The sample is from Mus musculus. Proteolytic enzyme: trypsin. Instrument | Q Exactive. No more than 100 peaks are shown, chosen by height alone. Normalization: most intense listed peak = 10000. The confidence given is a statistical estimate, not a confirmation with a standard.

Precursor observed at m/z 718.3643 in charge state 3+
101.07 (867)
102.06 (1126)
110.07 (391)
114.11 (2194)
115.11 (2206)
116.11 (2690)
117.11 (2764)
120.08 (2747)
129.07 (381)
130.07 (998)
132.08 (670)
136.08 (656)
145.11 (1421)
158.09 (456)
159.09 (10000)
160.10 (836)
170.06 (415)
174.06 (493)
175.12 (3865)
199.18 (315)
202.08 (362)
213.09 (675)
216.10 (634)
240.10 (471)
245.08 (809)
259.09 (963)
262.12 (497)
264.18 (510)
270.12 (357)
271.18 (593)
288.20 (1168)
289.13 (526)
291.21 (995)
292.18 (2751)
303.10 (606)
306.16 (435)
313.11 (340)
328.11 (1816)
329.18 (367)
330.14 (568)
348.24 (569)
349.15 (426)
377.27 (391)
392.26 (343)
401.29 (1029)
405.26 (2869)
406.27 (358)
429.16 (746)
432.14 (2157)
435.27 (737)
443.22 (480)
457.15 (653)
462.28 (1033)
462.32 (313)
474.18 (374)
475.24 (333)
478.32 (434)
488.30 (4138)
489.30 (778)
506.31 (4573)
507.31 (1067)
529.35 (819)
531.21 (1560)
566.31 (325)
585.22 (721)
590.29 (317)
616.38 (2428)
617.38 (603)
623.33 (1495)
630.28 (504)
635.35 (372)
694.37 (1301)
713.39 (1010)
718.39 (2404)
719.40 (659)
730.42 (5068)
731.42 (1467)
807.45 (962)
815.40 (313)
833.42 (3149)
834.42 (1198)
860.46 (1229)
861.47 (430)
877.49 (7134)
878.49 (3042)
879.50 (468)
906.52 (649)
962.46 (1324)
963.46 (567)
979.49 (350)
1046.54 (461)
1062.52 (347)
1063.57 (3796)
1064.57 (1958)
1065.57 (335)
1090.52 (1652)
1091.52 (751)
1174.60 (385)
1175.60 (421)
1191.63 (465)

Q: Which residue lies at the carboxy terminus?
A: That is arginine (R).

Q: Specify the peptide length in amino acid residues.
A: It has 16 residues.

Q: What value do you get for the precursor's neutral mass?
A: 2152.071 Da, i.e. (m/z − 1.00728) × 3.

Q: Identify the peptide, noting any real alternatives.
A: [iTRAQ4plex]-FITPDDEQWFNSQLIR - 99%

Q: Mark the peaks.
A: 101.07 imm. Q, 102.06 imm. E, 114.11 tag reporter, 115.11 tag reporter, 116.11 tag reporter, 117.11 tag reporter, 120.08 imm. F, 145.11 intact tag, 158.09 y1-NH3, 159.09 imm. W, 160.10 imm. W M+1, 175.12 y1, 202.08 int(NS), 213.09 int(PD), 216.10 int(SQ), 245.08 int(DE), 262.12 int(FN), 264.18 a1, 271.18 y2-NH3, 288.20 y2, 292.18 b1, 328.11 int(PDD), 329.18 int(SQL), 330.14 int(NSQ), 349.15 int(FNS), 377.27 a2, 401.29 y3, 405.26 b2, 406.27 b2 M+1, 429.16 int(TPDD), 443.22 int(NSQL), 457.15 int(PDDE), 478.32 a3, 488.30 b3-H2O, 489.30 b3-H2O M+1, 506.31 b3, 507.31 b3 M+1, 529.35 y4, 585.22 int(PDDEQ), 616.38 y5, 617.38 y5 M+1, 713.39 y6-NH3, 730.42 y6, 731.42 y6 M+1, 815.40 b6-H2O, 833.42 b6, 834.42 b6 M+1, 860.46 y7-NH3, 861.47 y7-NH3 M+1, 877.49 y7, 878.49 y7 M+1, 879.50 y7 M+2, 962.46 b7, 963.46 b7 M+1, 1046.54 y8-NH3, 1062.52 a8, 1063.57 y8, 1064.57 y8 M+1, 1065.57 y8 M+2, 1090.52 b8, 1091.52 b8 M+1, 1174.60 y9-NH3, 1175.60 y9-NH3 M+1, 1191.63 y9

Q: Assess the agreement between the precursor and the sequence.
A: We calculate m/z 718.3643, so the error is 0.0 ppm.

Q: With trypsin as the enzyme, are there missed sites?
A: None were missed.